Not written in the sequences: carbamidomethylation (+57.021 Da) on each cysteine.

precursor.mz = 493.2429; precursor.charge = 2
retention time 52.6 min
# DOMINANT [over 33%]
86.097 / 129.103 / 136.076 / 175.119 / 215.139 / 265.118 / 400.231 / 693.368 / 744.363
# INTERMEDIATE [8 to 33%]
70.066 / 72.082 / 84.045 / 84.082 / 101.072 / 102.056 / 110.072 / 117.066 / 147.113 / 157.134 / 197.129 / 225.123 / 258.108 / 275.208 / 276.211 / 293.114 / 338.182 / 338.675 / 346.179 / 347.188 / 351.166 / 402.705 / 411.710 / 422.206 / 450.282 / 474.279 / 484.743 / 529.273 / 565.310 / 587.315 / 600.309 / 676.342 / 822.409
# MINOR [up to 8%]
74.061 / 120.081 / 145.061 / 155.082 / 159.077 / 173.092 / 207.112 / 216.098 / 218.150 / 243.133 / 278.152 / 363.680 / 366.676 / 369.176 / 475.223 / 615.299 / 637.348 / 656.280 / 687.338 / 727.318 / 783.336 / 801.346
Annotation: y1 (175.119) | y3 (450.282) | y4 (565.310) | y5 (693.368) | y5++ (347.188) | y6 (822.409) | y6++ (411.710) | b2 (293.114) | y5-NH3 (676.342) | y5-H2O++ (338.182) | y5-NH3++ (338.675) | y6-H2O++ (402.705) | a2 (265.118) | immonium E-H2O (84.045) | immonium K-NH3 (84.082) | immonium Q (101.072) | immonium E (102.056) | immonium F (120.081) | immonium Y (136.076)
Sequence: YEQDFKR
Reliability: 99%
Mods: none
Molecular formula: C44H64N12O14
Calculated mass: 984.4665 Da
Precursor mass error: +4.8 ppm
Bond coverage: 5 of 6
Precursor neutral mass: 984.471 Da
Order taken from the database: F5-K6

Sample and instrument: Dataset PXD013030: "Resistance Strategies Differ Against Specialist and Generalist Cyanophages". Experimental condition: organism: Synechococcus; treatment: cyanophage infection. Proteins were subjected to digestion with trypsin. The instrument in this experiment was Q Exactive; ions were fragmented by HCD.